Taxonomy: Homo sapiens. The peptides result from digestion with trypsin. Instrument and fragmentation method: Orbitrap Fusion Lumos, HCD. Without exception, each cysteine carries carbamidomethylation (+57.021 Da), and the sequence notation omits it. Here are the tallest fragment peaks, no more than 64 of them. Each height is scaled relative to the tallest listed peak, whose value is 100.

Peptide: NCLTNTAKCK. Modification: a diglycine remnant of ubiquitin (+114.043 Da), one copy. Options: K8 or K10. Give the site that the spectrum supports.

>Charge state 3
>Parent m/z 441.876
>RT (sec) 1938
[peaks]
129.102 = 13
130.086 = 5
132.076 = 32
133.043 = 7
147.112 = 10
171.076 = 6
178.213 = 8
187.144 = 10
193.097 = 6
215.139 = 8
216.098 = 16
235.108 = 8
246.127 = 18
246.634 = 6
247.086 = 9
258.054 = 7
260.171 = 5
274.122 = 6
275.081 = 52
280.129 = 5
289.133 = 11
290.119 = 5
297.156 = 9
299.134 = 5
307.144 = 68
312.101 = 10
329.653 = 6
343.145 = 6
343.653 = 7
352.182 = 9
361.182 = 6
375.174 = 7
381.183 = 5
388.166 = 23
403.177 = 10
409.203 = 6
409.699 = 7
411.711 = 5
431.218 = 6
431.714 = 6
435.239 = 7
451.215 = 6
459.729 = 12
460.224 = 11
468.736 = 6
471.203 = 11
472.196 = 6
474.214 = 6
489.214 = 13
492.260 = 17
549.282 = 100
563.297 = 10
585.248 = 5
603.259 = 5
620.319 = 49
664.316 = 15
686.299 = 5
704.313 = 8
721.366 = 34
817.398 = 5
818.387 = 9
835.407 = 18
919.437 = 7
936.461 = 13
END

NCLTNTAK[+114.0429]CK, modified at K8. The fragment evidence, y1 at 147.112 and y2 at 307.144, agrees with K8 but not with K10.

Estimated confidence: near certain
Peak labels:
147.112 → y1
307.144 → y2
549.282 → y3
620.319 → y4
721.366 → y5
361.182 → y5^2
835.407 → y6
936.461 → y7
468.736 → y7^2
275.081 → b2
388.166 → b3
489.214 → b4
603.259 → b5
704.313 → b6
129.102 → y1-H2O
130.086 → y1-NH3
289.133 → y2-H2O
290.119 → y2-NH3
352.182 → y5-H2O^2
817.398 → y6-H2O
818.387 → y6-NH3
409.203 → y6-H2O^2
409.699 → y6-NH3^2
919.437 → y7-NH3
459.729 → y7-H2O^2
460.224 → y7-NH3^2
258.054 → b2-NH3
471.203 → b4-H2O
585.248 → b5-H2O
686.299 → b6-H2O
247.086 → a2
187.144 → internal LT-CO
215.139 → internal LT
216.098 → internal TN
246.127 → internal CL-CO
274.122 → internal CL
403.177 → internal K[+114.0429]C
474.214 → internal AK[+114.0429]C
133.043 → immonium C(cam)